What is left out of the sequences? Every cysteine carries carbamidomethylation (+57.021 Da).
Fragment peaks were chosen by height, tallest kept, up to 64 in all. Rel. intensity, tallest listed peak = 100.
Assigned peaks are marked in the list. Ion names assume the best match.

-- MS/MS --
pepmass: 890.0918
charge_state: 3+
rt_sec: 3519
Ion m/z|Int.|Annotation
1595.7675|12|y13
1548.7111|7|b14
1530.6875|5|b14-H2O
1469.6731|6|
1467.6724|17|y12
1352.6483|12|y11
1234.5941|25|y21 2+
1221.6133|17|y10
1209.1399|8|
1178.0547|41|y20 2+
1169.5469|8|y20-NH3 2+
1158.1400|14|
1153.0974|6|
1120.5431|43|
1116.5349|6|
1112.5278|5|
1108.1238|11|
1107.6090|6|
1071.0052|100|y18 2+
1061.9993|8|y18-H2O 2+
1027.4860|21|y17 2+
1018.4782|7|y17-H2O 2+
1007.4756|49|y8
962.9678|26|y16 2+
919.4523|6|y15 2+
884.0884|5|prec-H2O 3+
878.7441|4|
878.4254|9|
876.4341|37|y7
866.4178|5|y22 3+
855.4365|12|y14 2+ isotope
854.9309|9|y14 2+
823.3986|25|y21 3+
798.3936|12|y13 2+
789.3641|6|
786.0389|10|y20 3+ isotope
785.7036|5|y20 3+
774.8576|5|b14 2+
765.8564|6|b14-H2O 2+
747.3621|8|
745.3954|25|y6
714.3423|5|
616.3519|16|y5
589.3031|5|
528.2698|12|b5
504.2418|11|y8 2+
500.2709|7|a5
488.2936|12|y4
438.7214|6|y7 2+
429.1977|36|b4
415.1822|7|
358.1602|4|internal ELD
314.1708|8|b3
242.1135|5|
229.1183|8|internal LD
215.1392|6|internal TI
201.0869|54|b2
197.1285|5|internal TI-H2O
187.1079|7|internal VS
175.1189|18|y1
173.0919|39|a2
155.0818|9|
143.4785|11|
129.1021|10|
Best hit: AELDVSESELKDMTIMMEQGQKR
Probability correct: 0.99
Elemental formula: C109H186N30O41S3
Calculated mass: 2667.2554 Da
Mass error: -0.7 ppm
Matched intensity: 81%
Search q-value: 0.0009
Source protein: Chromosome condensation protein dpy-27 (dpy-27, P48996)
Position in protein: 506-528

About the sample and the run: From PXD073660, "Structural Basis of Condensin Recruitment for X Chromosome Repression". Origin (species): Caenorhabditis elegans. The sample: treatment: BS3 cross-linking; dose: 0.5 mM BS3; extract: in-gel trypsin digest of cross-linked bands. Enzyme used for proteolysis: trypsin. What were the spectra measured on? Orbitrap Ascend.